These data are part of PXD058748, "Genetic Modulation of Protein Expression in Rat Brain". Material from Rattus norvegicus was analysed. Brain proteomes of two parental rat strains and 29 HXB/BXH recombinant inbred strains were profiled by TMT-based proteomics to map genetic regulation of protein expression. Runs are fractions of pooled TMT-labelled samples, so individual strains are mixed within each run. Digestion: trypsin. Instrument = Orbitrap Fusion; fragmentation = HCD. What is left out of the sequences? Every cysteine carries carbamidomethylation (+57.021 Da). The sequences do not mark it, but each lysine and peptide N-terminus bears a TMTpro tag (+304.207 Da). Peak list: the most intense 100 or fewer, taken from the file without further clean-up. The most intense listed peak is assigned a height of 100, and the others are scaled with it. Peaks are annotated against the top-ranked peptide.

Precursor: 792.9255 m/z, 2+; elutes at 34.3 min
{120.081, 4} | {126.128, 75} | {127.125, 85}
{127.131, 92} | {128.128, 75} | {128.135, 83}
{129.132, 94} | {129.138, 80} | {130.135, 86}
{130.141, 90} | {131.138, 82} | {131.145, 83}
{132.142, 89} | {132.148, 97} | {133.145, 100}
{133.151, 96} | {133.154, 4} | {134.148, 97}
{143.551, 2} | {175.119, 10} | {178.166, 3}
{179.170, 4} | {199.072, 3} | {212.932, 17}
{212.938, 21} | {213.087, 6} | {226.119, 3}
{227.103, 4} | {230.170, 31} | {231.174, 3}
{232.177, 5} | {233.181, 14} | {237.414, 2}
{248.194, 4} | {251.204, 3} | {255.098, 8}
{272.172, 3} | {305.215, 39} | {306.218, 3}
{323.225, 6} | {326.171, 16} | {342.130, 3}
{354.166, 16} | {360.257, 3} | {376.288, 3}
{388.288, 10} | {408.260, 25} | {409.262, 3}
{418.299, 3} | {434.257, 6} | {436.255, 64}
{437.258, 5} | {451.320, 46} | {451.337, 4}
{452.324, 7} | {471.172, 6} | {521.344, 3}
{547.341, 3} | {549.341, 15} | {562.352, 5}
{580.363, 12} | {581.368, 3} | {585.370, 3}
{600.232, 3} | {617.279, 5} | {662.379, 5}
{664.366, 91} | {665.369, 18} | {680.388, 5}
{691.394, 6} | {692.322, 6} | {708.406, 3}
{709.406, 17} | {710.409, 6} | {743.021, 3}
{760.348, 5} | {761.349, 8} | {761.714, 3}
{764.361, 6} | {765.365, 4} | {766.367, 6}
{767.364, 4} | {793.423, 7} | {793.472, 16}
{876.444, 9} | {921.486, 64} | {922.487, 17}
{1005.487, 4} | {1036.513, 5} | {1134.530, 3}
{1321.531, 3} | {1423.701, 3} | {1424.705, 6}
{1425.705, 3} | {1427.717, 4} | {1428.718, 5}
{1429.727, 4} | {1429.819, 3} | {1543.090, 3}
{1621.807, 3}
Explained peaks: 451.320 y1 +K, 580.363 y2 +E, 709.406 y3 +E, 921.486 y5 +PD, 1036.513 y6 +D, 436.255 b1 +M, 549.341 b2 +I, 664.366 b3 +D, 876.444 b5 +PD, 1005.487 b6 +E, 1134.530 b7 +E, 562.352 y2-H2O, 691.394 y3-H2O, 408.260 a1, 521.344 a2, 213.087 int(DP), 326.171 int(IDP), 342.130 int(PDE), 471.172 int(PDEE), 305.215 whole tag, 126.128 reporter ion, 127.125 reporter ion, 127.131 reporter ion, 128.128 reporter ion, 128.135 reporter ion, 129.132 reporter ion, 129.138 reporter ion, 130.135 reporter ion, 130.141 reporter ion, 131.138 reporter ion, 131.145 reporter ion, 132.142 reporter ion, 132.148 reporter ion, 133.145 reporter ion, 133.151 reporter ion, 133.154 reporter ion, 134.148 reporter ion, 306.218 whole tag iso1, 409.262 a1 iso1, 437.258 b1 iso1, 452.324 y1 iso1, 581.368 y2 iso1, 665.369 b3 iso1, 710.409 y3 iso1, 922.487 y5 iso1
Leading candidate: MIDPDEEK
Est. probability: 0.99
Modifications: only the fixed ones | Elemental formula: C56[13C]14H115N11[15N]4O23S | Precursor mass error: +0.2 ppm | Matched intensity: 86% | Bonds covered: 6 of 7 | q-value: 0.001 | Protein match: RING-type E3 ubiquitin-protein ligase PPIL2 (Ppil2, A6JSN3) | Protein positions: 181-188 | Neutral mass: 1583.836 Da | Order taken from the database: P4-D5